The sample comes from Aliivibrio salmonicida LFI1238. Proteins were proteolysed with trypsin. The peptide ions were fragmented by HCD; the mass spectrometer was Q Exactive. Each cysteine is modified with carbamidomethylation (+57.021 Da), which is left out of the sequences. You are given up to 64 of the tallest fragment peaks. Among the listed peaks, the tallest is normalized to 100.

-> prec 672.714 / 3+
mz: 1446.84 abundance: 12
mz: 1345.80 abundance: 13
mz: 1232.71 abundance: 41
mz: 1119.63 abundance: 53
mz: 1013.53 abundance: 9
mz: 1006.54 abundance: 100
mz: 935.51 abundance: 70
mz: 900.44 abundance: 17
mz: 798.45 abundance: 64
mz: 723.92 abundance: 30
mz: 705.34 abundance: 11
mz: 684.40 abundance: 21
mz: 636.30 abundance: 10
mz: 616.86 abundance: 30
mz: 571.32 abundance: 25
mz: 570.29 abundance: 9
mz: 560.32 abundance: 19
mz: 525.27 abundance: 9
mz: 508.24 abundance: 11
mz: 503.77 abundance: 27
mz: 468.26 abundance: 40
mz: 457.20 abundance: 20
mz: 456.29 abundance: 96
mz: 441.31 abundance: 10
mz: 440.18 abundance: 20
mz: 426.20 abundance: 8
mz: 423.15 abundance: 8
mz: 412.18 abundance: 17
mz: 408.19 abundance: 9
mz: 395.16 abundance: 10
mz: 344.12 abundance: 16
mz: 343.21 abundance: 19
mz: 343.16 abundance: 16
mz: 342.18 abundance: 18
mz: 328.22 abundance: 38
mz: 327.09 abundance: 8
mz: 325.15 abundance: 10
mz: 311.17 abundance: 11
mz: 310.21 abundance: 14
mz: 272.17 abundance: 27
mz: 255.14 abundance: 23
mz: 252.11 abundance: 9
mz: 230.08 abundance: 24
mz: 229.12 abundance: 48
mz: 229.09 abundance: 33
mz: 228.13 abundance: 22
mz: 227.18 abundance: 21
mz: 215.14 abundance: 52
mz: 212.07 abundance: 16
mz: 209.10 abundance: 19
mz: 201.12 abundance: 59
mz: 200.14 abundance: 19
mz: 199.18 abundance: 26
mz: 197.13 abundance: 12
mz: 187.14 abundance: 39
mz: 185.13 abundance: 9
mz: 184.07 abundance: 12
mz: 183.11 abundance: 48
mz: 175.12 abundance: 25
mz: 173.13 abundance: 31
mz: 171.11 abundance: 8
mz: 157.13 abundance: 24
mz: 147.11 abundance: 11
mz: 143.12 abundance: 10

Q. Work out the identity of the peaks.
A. 157.13 = internal-IA-CO | 175.12 = y1 | 185.13 = internal-IA | 187.14 = internal-LT-CO | 197.13 = internal-LT-H2O | 199.18 = internal-IL-CO | 200.14 = internal-NL-CO | 201.12 = a2 | 209.10 = internal-AH | 215.14 = internal-LT | 227.18 = internal-IL | 228.13 = internal-NL | 229.09 = internal-NN | 229.12 = b2 | 230.08 = internal-DN | 252.11 = internal-HN | 255.14 = y2-NH3 | 272.17 = y2 | 310.21 = internal-LTI-H2O | 325.15 = b3-H2O | 328.22 = internal-LTI | 342.18 = internal-NNL | 343.16 = b3 | 343.21 = y3 | 344.12 = internal-DNN | 440.18 = b4-NH3 | 441.31 = internal-LTIL | 456.29 = y4 | 457.20 = b4 | 468.26 = y8++ | 503.77 = y9++ | 560.32 = y10++ | 570.29 = b5 | 571.32 = y5 | 616.86 = y11++ | 684.40 = y6 | 723.92 = y13++ | 798.45 = y7 | 935.51 = y8 | 1006.54 = y9 | 1119.63 = y10 | 1232.71 = y11 | 1345.80 = y12 | 1446.84 = y13

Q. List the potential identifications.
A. LDNNLTILIAHNIDLAPR [0.99]

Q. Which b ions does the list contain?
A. b2, b3, b4 and b5.

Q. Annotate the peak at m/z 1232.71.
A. The ion y11 gives the peak at m/z 1232.71; it corresponds to the last 11 residues (LIAHNIDLAPR), charge 1+.

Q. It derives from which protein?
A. Exported protein (VSAL_I1600, B6ELW7), residues 67 to 84.